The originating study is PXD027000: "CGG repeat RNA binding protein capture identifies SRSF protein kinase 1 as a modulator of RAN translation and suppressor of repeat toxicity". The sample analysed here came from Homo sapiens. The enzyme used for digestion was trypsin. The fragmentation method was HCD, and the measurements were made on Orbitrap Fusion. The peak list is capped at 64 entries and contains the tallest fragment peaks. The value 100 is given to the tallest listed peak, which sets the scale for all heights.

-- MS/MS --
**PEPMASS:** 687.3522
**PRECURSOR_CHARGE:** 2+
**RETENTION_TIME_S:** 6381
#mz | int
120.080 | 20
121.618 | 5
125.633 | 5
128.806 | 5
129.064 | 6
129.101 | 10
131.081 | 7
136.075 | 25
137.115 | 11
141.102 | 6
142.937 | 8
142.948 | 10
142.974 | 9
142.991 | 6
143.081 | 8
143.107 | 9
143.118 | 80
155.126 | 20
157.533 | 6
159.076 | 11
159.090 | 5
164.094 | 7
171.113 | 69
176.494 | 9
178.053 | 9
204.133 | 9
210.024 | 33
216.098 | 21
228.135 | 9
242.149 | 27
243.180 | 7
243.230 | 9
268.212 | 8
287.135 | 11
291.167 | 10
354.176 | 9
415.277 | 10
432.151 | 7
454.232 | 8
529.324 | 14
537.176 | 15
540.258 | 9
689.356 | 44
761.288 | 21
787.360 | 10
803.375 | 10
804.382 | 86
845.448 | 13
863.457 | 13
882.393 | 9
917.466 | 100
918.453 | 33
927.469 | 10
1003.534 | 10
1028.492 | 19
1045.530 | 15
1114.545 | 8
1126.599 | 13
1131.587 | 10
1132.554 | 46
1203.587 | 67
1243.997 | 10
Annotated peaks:
155.126  y1
268.212  y2
415.277  y3
529.324  y4
689.356  y5
804.382  y6
917.466  y7
1045.530  y8
1132.554  y9
1203.587  y10
171.113  b2
242.149  b3
137.115  y1-H2O
787.360  y6-NH3
1028.492  y8-NH3
1114.545  y9-H2O
143.118  a2
131.081  internal-AS-CO
159.076  internal-AS
216.098  internal-SQ
287.135  internal-ASQ
537.176  internal-DC[Carbamidomethyl]NF
120.080  immonium F
Matches:
- AVASQLDC[Carbamidomethyl]NFLK[Label:13C(6)15N(2)] [99%]
Monoisotopic mass: 1372.6900 Da; Protein match: 26S proteasome regulatory subunit 10B (PSMC6, P62333); Position in protein: 186-197; Neutral mass: 1372.690 Da; Order not fixed by the main ion series: A1-V2